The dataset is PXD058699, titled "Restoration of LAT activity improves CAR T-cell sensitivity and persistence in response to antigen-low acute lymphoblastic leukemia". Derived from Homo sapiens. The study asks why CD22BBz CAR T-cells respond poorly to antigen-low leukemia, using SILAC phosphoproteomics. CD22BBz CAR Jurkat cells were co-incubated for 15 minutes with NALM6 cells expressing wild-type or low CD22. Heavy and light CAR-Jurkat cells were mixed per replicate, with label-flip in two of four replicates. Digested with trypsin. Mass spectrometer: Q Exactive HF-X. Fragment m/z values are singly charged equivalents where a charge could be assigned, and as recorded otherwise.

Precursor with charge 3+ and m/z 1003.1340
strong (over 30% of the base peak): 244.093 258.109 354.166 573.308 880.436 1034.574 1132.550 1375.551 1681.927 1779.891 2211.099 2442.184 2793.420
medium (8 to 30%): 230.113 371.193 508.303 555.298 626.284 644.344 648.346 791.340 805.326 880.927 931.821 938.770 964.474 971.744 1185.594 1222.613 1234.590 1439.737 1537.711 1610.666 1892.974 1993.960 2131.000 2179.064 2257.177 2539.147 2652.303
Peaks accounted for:
m/z 573.31: y5
m/z 644.34: y6 +A
m/z 1132.55: y10
m/z 258.11: b2 +QE
m/z 371.19: b3 +L
m/z 555.30: y5-H2O
m/z 1034.57: y10-H3PO4
m/z 1779.89: y16-H3PO4
m/z 1892.97: y17-H3PO4
m/z 1234.59: y23-H3PO4++
m/z 2652.30: y25-H3PO4
m/z 354.17: b3-NH3
m/z 626.28: b6-NH3
m/z 230.11: a2
Candidate: QELANSSDATLPDRPLS[Phospho]PPLT[Phospho]APPTMK
ID confidence: 90%
Mods: phosphorylation on S17 and phosphorylation on T21; Calculated monoisotopic mass: 3006.3811 Da; Precursor mass error: -0.3 ppm; Protein match: Rap1 GTPase-activating protein 2 (RAP1GAP2, Q684P5); Location: 29-55; Observed mass: 3006.380 Da; Order not fixed by the main ion series: Q1-E2, A4-S17, P18-T21, P23-K27